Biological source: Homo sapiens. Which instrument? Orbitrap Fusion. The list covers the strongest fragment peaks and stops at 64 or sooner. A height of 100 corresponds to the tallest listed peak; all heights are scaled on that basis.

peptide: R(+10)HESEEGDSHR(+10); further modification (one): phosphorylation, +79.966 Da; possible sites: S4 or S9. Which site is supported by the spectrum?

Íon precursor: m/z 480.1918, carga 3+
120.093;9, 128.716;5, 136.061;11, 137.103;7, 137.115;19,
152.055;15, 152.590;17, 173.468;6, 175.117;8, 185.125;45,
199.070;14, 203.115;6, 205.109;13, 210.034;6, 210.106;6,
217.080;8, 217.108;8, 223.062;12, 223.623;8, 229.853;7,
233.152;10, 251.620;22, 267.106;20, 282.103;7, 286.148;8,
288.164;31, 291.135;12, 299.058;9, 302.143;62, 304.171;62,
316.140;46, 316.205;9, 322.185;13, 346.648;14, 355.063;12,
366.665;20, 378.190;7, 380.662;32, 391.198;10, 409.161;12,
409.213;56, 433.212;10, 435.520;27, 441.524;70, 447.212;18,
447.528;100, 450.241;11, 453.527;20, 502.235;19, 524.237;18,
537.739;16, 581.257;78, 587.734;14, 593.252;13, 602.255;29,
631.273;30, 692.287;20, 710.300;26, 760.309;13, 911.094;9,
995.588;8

Ion(s) y3 at 409.213, y5 at 581.257 and y6 at 710.300: match for S4, no match for S9. S4 bears the modification, and the peptide is R(+10)HES(ph)EEGDSHR(+10).

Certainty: confident, 99%
Fragment ions: b2++ at 152.59, y1 at 185.13, y3++ at 205.11, b3++ at 217.11, b4-H3PO4++ at 251.62, int HE at 267.11, y5++ at 291.14, b2 at 304.17, b5-H3PO4++ at 316.14, y2 at 322.19, y6-H2O++ at 346.65, b6-H3PO4++ at 380.66, y3-H2O at 391.20, y3 at 409.21, b3 at 433.21, parent-H3PO4+++ at 447.53, b4-H3PO4 at 502.24, y4 at 524.24, y5 at 581.26, y10-H3PO4++ at 587.73, b5-H3PO4 at 631.27, y6-H2O at 692.29, y6 at 710.30, b6-H3PO4 at 760.31